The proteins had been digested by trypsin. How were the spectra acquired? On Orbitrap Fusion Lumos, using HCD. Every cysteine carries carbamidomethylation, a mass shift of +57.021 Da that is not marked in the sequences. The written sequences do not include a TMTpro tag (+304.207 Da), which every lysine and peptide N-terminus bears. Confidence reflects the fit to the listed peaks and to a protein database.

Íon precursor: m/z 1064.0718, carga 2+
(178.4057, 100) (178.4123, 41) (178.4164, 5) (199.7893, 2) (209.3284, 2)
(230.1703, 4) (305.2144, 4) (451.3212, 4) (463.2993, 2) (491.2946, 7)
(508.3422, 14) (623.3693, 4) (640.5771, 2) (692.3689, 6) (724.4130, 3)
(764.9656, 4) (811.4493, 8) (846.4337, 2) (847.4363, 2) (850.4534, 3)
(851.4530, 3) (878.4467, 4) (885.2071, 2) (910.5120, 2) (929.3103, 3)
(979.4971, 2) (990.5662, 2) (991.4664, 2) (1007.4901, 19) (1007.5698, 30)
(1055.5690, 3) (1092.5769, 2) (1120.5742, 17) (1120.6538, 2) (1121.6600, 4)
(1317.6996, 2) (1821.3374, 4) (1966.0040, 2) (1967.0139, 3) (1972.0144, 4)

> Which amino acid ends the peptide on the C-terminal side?
Lysine (K).

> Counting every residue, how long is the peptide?
A total of 13 residues.

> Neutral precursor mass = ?
2126.129 Da [(m/z − 1.00728) × 2].

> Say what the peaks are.
305.2144: cleaved tag, 451.3212: y1, 463.2993: a1, 491.2946: b1, 508.3422: y2, 623.3693: y3, 692.3689: b3, 724.4130: y4, 811.4493: y5, 850.4534: a4, 851.4530: a4 iso1, 878.4467: b4, 910.5120: y6, 979.4971: a5, 1007.4901: b5, 1007.5698: y7, 1055.5690: p-17^2, 1092.5769: a6, 1120.5742: b6, 1120.6538: y8

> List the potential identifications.
WSNWEIPVSTDGK
Est. probability: 0.99

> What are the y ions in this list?
y1, y2, y3, y4, y5, y6, y7 and y8.

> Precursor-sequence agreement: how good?
Computed m/z 1064.0720, giving -0.1 ppm error.

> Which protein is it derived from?
Cyclin-T1 (CCNT1, O60563), residues 207 to 219; it is shared, with other genes numbering 1.